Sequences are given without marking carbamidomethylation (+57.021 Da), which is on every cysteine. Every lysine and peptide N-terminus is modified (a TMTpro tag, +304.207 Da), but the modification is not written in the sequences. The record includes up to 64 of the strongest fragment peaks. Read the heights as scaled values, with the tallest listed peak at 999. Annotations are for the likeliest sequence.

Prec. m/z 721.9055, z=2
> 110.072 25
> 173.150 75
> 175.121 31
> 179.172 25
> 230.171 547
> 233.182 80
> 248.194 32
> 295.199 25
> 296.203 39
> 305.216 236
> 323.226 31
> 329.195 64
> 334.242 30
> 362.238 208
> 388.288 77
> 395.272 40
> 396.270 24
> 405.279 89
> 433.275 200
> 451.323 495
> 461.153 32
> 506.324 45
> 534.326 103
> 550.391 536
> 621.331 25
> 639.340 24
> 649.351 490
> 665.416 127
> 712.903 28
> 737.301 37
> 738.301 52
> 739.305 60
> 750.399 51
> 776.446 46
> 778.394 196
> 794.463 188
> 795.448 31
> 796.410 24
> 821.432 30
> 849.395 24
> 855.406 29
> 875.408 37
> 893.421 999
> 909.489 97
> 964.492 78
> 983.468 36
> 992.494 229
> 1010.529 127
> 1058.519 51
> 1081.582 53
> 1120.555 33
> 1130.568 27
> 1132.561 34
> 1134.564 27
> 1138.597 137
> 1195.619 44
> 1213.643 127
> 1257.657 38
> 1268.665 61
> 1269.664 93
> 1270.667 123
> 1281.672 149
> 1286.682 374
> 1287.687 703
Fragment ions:
- y1, 451.32
- y2, 550.39
- y3, 665.42
- y4, 794.46
- y5, 909.49
- y6, 1010.53
- y7, 1081.58
- b1, 362.24
- b2, 433.28
- b3, 534.33
- b4, 649.35
- b5, 778.39
- b6, 893.42
- b7, 992.49
- y4-H2O, 776.45
- b6-H2O, 875.41
- a1, 334.24
- a2, 405.28
- a3, 506.32
- a5, 750.40
- a7, 964.49
- parent-H2O 2+, 712.90
- internal TDED, 461.15
- intact tag, 305.22
Peptide matches:
- GATDEDVK | high
Calculated monoisotopic mass: 1441.7910 Da
Mass error: +3.8 ppm
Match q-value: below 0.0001
Species: Mus musculus
Observed mass: 1441.796 Da
Order not shown by the fragments: none

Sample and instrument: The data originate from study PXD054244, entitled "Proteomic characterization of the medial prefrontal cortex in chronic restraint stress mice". Sample: Mus musculus. Conditions of this sample: material: medial prefrontal cortex. Proteolysis: trypsin. Measurements were performed with Orbitrap Fusion Lumos as the instrument.